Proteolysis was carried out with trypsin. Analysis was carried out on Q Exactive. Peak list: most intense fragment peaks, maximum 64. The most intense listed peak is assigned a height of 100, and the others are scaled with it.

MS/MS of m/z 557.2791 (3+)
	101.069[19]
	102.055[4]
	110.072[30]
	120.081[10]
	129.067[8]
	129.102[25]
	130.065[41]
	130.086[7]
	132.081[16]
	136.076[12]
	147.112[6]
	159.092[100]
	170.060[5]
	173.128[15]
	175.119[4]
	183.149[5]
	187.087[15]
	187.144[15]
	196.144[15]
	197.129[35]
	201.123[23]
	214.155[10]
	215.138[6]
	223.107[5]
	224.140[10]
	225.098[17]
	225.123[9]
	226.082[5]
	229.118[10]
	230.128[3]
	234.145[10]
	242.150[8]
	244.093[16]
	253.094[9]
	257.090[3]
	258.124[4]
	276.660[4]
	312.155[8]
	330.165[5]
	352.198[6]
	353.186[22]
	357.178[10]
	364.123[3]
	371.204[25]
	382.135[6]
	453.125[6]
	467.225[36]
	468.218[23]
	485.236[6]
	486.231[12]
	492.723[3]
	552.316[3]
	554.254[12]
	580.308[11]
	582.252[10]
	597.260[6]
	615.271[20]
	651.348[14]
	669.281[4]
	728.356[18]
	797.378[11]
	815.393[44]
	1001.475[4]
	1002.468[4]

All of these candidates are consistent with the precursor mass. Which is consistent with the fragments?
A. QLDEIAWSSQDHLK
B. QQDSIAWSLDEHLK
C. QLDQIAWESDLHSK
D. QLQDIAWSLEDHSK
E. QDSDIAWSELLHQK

Answer: D

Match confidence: 99%
Ions assigned:
y(1)	147.112
y(2)	234.145
y(3)	371.204
y(4)	486.231
y(5)	615.271
y(6)	728.356
y(7)	815.393
y(8)	1001.475
b(2)	242.150
b(4)	485.236
y(1)-H2O	129.102
y(1)-NH3	130.086
y(4)-H2O	468.218
y(5)-H2O	597.260
y(7)-H2O	797.378
y(8)-NH3^2	492.723
b(2)-H2O	224.140
b(2)-NH3	225.123
b(3)-H2O	352.198
b(3)-NH3	353.186
b(4)-H2O	467.225
b(5)-H2O	580.308
b(6)-H2O	651.348
a(1)	101.069
a(2)	214.155
internal SL-CO	173.128
internal SL	201.123
internal HS	225.098
internal DI	229.118
internal AW-CO	230.128
internal QD	244.093
internal DH	253.094
internal AW	258.124
internal SLE-H2O	312.155
internal SLE	330.165
internal LQD	357.178
internal EDH-H2O	364.123
internal EDH	382.135
imm(E)	102.055
imm(H)	110.072
imm(W)	159.092